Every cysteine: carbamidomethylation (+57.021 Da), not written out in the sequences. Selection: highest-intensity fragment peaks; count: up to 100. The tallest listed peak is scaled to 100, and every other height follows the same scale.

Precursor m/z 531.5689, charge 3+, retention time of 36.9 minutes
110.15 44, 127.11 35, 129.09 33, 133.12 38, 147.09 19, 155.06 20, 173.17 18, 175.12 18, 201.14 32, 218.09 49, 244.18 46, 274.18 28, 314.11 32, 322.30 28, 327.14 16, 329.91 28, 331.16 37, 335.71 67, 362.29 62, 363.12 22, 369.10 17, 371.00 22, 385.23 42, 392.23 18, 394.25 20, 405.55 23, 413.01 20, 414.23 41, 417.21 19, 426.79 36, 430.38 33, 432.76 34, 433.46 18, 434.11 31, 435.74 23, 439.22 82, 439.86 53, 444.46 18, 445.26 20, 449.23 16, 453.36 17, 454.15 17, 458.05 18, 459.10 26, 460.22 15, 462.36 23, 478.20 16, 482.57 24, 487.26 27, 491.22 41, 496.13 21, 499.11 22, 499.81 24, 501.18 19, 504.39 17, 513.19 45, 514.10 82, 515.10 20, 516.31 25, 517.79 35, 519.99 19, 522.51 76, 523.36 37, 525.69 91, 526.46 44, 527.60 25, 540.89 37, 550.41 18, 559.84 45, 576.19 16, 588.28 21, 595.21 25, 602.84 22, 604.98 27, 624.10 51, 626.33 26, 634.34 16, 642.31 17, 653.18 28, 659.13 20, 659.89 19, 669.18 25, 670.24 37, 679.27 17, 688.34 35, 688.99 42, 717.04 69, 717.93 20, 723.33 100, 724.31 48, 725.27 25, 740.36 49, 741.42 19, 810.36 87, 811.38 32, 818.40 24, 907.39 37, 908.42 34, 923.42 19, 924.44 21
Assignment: CGEEGHLSPYCRK
ID confidence: 99%
Elemental formula: C65H101N21O22S2
Explained intensity: 30%
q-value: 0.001
Protein: Zinc finger CCHC domain-containing protein 3 (Zcchc3, Q8BPK2)
Observed mass: 1591.685 Da
Ion assignments: 723.33 = y5 | 525.69 = precursor-H2O+++ | 810.36 = y6 | 717.04 = y12++ | 335.71 = b6++ | 624.10 = y10++ | 218.09 = b2 | 724.31 = y5 M+1 | 110.15 = H immonium | 133.12 = a1 | 670.24 = b6 | 688.34 = y11++ | 129.09 = y1-H2O | 811.38 = y6 M+1 | 626.33 = y4 | 462.36 = y7++ | 435.74 = b8++ | 445.26 = y3-H2O | 923.42 = y7 | 147.09 = y1 | 392.23 = b7++ | 458.05 = b4-H2O

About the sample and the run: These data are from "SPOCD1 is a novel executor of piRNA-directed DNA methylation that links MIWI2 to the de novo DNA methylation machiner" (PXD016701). Organism: Mus musculus. Conditions of this sample: material: foetal testis; time: embryonic day 16.5; genotype: wild type; treatment: benzonase; extract: anti-HA immunoprecipitation. Protein cleavage by trypsin. Precursors were fragmented using HCD; instrument: Orbitrap Fusion Lumos. Fragment tolerance: 0.5 m/z.